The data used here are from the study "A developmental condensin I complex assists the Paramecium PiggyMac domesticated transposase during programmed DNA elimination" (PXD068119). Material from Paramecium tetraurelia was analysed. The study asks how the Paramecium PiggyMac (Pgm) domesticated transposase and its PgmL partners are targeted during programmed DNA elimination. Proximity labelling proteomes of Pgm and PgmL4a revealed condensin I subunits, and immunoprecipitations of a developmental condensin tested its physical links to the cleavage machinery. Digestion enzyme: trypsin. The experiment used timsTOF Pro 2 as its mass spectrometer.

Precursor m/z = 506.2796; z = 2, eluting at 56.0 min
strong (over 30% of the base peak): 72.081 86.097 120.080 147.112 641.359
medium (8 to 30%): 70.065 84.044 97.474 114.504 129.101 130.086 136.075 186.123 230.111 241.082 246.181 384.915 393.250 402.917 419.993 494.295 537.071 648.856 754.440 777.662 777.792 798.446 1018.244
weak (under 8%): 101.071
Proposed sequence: QEIFTFVK
Reliability: very high, 99%
Other contenders: none found
Mods: none
Precursor mass error: +1.0 ppm
Explained intensity: 70%
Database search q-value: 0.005
Residues the ladder does not order: Q1-E2
Matched peaks: 72.081 [immonium V], 84.044 [immonium E-H2O], 86.097 [immonium L/I], 101.071 [a1], 120.080 [immonium F], 129.101 [y1-H2O], 130.086 [y1-NH3], 147.112 [y1], 230.111 [a2], 241.082 [b2-NH3], 246.181 [y2], 393.250 [y3], 494.295 [y4], 641.359 [y5], 754.440 [y6]